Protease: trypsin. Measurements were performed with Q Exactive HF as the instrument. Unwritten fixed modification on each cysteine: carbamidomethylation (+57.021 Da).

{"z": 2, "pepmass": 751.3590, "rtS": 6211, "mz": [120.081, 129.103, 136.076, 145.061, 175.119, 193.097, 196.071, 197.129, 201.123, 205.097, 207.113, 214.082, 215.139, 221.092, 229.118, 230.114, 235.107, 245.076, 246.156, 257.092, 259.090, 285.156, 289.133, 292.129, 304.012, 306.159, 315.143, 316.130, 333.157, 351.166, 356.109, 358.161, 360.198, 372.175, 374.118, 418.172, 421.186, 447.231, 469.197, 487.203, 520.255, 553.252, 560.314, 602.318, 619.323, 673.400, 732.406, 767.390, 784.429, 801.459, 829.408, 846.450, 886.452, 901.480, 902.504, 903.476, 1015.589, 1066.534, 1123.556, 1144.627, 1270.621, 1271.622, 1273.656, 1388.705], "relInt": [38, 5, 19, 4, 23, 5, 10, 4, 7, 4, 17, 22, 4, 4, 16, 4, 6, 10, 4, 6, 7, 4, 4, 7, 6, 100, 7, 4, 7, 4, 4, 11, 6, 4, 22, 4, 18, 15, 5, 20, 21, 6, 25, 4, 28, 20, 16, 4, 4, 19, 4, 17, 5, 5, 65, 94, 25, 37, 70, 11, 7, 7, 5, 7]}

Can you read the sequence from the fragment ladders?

Since the precursor at m/z 751.3590 has charge 2+, its neutral mass is 1500.703 Da.

y-ion ladder, read starting at the C-terminus, from H2O plus a proton (19.018):
y1 175.119: +156.101 = R
y2 306.159: +131.040 = M
y3 421.186: +115.027 = D
y4 520.255: +99.069 = V
y5 619.323: +99.068 = V
y6 732.406: +113.083 = L/I
y7 846.450: +114.044 = N
y8 903.476: +57.026 = G
y9 1066.534: +163.058 = Y
y10 1123.556: +57.022 = G
y11 1270.621: +147.065 = F
Gap from the last y ion to MH+: 231.09 = an unassigned stretch

Result: <231.09>FGYGNLVVDMR, incomplete where a mass is shown. Mass does not tell L from I, so L stands for either.

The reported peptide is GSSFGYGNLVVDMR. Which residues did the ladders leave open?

231.09 = GSS (calculated 231.086)
The peptide's calculated mass is 1500.703 Da.

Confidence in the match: 0.99
Annotation:
ion	m/z
y2+	306.159
y8+	903.476
y10+	1123.556
immonium F	120.081
y9+	1066.534
y5+	619.323
y1+	175.119
b3-H2O+	214.082
y4+	520.255
immonium Y	136.076
y3+	421.186
y7+	846.450
internal SF-CO	207.113
y6+	732.406
y11+ M+1	1271.622
internal SFG	292.129
y11+	1270.621
internal SF	235.107
internal GY-CO	193.097
y8-NH3+	886.452
b2+	145.061
internal GY	221.092
internal GNL	285.156
b5-H2O+	418.172
internal FG	205.097
y2-NH3+	289.133
Probable co-eluting peptide: IDEEITQILSNAR, 2+, precursor 751.40. Ions: b2+ 229.118, y2+ 246.156, b3+ 358.161, y3+ 360.198, y4+ 447.231, b4+ 487.203, y5+ 560.314, y6+ 673.400, y7+ 801.459, y8+ 902.504, y9+ 1015.589, y10+ 1144.627, y12+ 1388.705